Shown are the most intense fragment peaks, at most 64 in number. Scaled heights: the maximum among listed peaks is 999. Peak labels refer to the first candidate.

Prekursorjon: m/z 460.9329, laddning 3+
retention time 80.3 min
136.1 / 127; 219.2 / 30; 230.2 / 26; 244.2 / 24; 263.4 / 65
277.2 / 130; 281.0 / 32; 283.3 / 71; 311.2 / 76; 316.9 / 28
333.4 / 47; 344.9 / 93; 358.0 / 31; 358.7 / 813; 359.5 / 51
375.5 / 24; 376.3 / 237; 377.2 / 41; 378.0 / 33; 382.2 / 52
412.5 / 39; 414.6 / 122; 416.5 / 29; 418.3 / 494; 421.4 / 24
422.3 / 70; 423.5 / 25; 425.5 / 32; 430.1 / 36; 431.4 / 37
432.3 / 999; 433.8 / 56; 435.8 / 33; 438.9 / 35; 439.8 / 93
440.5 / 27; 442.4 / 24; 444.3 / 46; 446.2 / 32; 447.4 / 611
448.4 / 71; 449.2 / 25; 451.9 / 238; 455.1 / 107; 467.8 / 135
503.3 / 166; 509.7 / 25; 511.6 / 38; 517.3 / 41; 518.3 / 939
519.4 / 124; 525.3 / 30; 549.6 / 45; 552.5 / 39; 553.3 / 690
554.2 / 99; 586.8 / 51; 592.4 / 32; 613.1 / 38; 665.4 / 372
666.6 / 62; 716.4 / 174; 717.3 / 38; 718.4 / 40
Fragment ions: y1 +K(tmt) 376.3; y2 +A 447.4; y3 +A 518.3; y4 +F 665.4; y5++ +Y 414.6; b2 +(tmt)-WH 553.3; b2++ 277.2; b3 +Y 716.4; b3++ 358.7; b4++ +F 432.3; b5++ +A 467.8; b6++ +A 503.3; a2 525.3; precursor-H2O+++ 455.1; imm(Y) 136.1; y1 M+1 377.2; y2 M+1 448.4; y3 M+1 519.4; b2 M+1 554.2; y4 M+1 666.6; b3 M+1 717.3
Call: (tmt)-WHYFAAK(tmt) [0.99]
Error: +0.9 ppm
Explained intensity: 71%
Bond coverage: 5 of 6
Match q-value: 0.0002
Neutral mass: 1379.777 Da
Order not shown by the fragments: W1-H2

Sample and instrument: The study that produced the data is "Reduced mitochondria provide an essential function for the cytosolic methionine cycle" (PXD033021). The sample derives from Paratrimastix pyriformis. Conditions of this sample: material: cells; tmt channels: differential centrifugation subcellular fractions (LOPIT). Digestion: trypsin. MS2 spectra: CID, acquired on Orbitrap Fusion. Fragments were measured at unit resolution, so match them within 0.5 m/z.